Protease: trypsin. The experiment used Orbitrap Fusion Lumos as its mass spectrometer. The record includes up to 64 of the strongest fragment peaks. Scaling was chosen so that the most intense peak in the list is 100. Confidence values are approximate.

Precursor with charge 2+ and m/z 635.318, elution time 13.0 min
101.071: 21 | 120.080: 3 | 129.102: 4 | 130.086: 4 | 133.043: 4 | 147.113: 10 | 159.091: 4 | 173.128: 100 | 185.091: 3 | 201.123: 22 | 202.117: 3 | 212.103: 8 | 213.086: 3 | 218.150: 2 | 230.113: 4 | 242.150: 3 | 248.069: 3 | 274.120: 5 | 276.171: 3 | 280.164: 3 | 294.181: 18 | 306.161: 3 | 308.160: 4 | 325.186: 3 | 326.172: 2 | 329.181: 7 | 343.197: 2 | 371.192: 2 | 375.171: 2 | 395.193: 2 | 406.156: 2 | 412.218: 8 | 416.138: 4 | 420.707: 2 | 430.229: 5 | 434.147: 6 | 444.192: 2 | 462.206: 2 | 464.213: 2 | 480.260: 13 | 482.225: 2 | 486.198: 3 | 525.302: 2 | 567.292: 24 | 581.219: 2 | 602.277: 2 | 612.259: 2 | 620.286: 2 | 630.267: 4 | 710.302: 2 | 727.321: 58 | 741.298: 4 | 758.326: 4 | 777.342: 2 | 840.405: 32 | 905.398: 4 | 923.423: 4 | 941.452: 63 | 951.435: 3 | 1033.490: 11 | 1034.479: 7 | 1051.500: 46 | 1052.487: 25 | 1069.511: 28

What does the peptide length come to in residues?
Residue count: 10.

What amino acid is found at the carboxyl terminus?
K = lysine.

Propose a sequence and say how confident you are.
SLQTIC[Carbamidomethyl]SWFK
Confidence: 99%
Runners-up: none in contention

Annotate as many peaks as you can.
101.07 -> imm. Q | 120.08 -> imm. F | 129.10 -> y1-18 | 130.09 -> y1-17 | 133.04 -> imm. C(cam) | 147.11 -> y1 | 159.09 -> imm. W | 173.13 -> a2 | 201.12 -> b2 | 202.12 -> internal QT-28 | 212.10 -> internal QT-18 | 230.11 -> internal QT | 242.15 -> internal LQ | 248.07 -> internal C[Carbamidomethyl]S | 274.12 -> internal IC[Carbamidomethyl] | 276.17 -> y2-18 | 294.18 -> y2 | 325.19 -> internal LQT-18 | 329.18 -> b3 | 343.20 -> internal LQT | 375.17 -> internal TIC[Carbamidomethyl] | 412.22 -> b4-18 | 416.14 -> internal C[Carbamidomethyl]SW-18 | 420.71 -> y6(2+) | 430.23 -> b4 | 434.15 -> internal C[Carbamidomethyl]SW | 480.26 -> y3 | 525.30 -> b5-18 | 567.29 -> y4 | 581.22 -> internal C[Carbamidomethyl]SWF | 710.30 -> y5-17 | 727.32 -> y5 | 840.41 -> y6 | 941.45 -> y7 | 1051.50 -> y8-18 | 1052.49 -> y8-17 | 1069.51 -> y8

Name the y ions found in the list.
y1, y2, y3, y4, y5, y6, y7 and y8.

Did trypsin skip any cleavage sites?
Zero missed sites.

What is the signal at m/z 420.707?
m/z 420.707 is y6(2+): the last 6 residues (ICSWFK), charge 2+.

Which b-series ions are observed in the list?
b2, b3 and b4.